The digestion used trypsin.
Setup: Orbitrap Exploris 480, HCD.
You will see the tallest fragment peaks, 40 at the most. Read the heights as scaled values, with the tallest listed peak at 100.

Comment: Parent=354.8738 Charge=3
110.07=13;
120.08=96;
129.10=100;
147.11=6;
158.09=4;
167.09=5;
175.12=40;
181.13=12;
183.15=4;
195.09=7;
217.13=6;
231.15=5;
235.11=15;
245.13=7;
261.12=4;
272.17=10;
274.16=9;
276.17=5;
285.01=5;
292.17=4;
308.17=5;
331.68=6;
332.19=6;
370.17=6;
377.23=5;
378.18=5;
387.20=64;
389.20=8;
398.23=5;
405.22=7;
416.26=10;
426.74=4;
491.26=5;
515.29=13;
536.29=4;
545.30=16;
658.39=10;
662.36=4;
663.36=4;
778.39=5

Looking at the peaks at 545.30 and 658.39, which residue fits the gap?
The match is leucine or isoleucine (L/I): gap 113.09, residue mass 113.08.

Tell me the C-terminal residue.
R = arginine.

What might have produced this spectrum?
  PIGHIEAGLR 99%

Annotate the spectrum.
110.07 [immonium H], 158.09 [y1-NH3], 175.12 [y1], 183.15 [a2], 308.17 [internal IGH], 377.23 [a4], 398.23 [y7 2+], 405.22 [b4], 416.26 [y4], 426.74 [y8 2+], 545.30 [y5], 658.39 [y6]

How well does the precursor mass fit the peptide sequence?
Referenced to the computed m/z of 354.8733, the error is +1.3 ppm.